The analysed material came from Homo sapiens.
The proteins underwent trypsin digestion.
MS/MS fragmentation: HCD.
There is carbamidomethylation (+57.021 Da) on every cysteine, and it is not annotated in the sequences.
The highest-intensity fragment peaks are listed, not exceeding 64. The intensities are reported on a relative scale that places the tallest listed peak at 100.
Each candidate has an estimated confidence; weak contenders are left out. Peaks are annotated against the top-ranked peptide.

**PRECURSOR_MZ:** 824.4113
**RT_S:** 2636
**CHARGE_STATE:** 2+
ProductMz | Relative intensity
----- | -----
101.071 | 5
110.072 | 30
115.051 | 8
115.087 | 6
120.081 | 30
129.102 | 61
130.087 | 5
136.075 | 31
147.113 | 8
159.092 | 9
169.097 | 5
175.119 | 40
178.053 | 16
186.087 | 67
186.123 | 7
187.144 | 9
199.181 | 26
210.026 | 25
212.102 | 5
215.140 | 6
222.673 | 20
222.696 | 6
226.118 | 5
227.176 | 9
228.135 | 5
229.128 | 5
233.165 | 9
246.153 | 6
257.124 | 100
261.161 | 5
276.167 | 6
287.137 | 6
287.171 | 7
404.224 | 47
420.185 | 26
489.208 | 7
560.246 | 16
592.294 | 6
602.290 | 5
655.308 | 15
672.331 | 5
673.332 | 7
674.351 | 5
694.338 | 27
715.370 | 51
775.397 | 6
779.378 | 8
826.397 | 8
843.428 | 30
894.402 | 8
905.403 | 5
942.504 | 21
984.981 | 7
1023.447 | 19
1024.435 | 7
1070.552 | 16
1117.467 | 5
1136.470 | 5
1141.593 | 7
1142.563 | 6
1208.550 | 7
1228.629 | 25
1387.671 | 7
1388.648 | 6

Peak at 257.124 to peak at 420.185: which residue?
The match is tyrosine (Y): gap 163.061, residue mass 163.063.

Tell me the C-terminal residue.
R, arginine.

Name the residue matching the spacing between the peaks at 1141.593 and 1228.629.
Delta = 87.036; match: serine (S) (residue mass 87.032).

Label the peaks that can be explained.
175.119  y1 +R
276.167  y2 +T
404.224  y4 +GA
715.370  y7 +PVD
843.428  y8 +Q
942.504  y9 +V
1070.552  y10 +Q
1141.593  y11 +A
1228.629  y12 +S
115.051  b1 +(+43.01)-A
186.087  b2 +A
257.124  b3 +A
420.185  b4 +Y
826.397  y8-NH3
489.208  b5-H2O
560.246  b6-H2O
229.128  a3
226.118  internal-QP
228.135  internal-QV
287.137  internal-SAQ
101.071  immonium Q
136.075  immonium Y

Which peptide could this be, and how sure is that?
(+43.01)-AAAYSAQVQPVDGATR
P(correct): 99%

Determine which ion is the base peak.
m/z 257.124 = b3; the first 3 residues (AAA), charge 1+.